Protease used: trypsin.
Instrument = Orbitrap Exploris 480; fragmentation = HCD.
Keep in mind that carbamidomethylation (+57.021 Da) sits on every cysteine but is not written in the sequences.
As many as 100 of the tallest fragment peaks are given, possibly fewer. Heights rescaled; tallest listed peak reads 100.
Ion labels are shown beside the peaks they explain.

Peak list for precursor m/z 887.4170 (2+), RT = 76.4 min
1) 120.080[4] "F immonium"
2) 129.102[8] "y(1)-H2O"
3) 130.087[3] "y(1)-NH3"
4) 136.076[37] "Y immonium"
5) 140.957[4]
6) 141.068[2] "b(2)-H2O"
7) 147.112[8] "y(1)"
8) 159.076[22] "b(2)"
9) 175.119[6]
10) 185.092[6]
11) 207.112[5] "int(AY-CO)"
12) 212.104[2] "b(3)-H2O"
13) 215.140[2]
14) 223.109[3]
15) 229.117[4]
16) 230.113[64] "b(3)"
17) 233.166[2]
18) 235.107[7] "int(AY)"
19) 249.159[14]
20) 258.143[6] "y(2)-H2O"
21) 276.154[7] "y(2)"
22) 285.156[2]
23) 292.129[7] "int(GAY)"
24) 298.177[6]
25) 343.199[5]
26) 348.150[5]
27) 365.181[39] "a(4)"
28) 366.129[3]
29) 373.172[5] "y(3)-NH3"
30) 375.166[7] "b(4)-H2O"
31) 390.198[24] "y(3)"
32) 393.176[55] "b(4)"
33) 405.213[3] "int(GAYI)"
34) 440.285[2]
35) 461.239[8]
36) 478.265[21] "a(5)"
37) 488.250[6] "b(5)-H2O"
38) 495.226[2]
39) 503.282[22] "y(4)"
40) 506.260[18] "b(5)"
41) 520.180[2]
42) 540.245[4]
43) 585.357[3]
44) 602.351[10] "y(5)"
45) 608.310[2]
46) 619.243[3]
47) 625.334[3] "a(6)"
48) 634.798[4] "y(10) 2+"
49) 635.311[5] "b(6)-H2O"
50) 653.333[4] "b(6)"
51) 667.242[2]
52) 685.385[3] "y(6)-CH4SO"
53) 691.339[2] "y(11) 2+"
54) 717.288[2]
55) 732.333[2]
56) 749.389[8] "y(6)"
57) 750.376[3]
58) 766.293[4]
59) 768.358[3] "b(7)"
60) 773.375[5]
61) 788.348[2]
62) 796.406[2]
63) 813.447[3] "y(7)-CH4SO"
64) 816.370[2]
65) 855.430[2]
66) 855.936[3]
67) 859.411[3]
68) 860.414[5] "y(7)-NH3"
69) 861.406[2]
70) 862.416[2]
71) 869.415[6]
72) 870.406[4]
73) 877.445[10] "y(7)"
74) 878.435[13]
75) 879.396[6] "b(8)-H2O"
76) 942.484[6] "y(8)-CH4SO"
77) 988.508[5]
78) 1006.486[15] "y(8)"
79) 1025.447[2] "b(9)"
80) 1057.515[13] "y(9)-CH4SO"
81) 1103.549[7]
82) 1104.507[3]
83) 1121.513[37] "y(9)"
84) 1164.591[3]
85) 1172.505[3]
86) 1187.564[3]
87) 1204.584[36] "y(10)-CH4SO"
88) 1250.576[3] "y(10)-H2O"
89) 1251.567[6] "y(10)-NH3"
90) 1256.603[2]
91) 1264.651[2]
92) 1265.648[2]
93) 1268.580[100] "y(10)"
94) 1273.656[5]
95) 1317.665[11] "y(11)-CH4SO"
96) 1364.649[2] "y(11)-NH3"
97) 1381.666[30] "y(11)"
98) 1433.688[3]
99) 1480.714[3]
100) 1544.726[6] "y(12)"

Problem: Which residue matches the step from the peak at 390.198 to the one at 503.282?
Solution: The gap is 113.084, which matches leucine or isoleucine (L/I), residue mass 113.084.

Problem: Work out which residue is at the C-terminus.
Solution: Lysine, written K.

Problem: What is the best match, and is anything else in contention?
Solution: {"TGAYIFDEQM[Oxidation]VLNEK": "99%"}

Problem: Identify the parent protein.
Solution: DUF4295 domain-containing protein (DW712_12800, A0A3E4L0Q4, Bacteroides intestinalis), residues 31 to 45.

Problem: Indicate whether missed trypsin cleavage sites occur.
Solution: It has none.

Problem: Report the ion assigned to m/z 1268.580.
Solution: The identity of the m/z 1268.580 peak is y(10): the last 10 residues (FDEQMVLNEK), charge 1+.